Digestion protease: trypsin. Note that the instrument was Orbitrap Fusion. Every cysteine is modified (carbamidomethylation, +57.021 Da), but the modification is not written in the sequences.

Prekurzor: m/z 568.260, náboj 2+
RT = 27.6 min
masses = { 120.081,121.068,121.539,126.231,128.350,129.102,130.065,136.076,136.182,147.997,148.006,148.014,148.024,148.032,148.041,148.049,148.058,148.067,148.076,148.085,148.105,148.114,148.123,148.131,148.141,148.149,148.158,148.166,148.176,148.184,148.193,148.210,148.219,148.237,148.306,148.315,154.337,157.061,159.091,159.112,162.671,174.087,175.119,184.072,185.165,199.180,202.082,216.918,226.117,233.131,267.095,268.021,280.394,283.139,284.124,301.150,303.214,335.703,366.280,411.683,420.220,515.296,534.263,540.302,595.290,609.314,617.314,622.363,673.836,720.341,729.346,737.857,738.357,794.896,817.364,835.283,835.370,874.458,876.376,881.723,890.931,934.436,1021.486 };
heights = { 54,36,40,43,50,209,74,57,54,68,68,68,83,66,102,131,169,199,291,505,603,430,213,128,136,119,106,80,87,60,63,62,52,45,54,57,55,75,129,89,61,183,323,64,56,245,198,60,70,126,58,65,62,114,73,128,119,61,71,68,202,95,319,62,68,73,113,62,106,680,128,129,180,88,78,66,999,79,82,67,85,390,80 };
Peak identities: 175.119 y1+, 420.220 y4+, 534.263 y5+, 720.341 y6+, 835.370 y7+, 934.436 y8+, 202.082 b2+, 301.150 b3+, 817.364 y7-H2O+, 184.072 b2-H2O+, 283.139 b3-H2O+, 284.124 b3-NH3+, 174.087 a2+, 159.091 W immonium
Best hit: NSVDWNGSTR, probability 99%
Mods: none; Chemical formula: C46H70N16O18; Intensity explained: 34%; Precursor neutral mass: 1134.505 Da